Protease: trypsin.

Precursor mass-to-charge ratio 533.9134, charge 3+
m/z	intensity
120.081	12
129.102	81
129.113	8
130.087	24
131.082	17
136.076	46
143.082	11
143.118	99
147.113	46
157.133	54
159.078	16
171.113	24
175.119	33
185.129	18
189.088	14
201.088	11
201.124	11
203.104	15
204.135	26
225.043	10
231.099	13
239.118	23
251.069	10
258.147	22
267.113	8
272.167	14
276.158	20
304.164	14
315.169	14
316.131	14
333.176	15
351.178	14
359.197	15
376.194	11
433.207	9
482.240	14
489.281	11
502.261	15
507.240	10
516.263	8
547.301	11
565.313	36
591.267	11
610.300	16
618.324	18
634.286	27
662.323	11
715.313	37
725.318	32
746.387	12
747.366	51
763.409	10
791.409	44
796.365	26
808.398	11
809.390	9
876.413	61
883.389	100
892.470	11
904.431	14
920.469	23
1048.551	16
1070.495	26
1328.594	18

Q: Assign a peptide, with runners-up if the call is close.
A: AVTEQ[Deamidated]GHELSNEER, probability 0.95

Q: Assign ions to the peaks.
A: 175.119 -> y1, 304.164 -> y2, 433.207 -> y3, 634.286 -> y5, 747.366 -> y6, 876.413 -> y7, 507.240 -> y8++, 1070.495 -> y9, 1328.594 -> y11, 715.313 -> y12++, 171.113 -> b2, 272.167 -> b3, 591.267 -> y10-H2O++, 143.118 -> a2, 315.169 -> internal LSN, 129.113 -> R immonium

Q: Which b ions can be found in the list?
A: b2 and b3.

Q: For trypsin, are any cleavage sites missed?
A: There are none.

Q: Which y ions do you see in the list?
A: y1, y2, y3, y5, y6, y7, y8, y9, y11 and y12.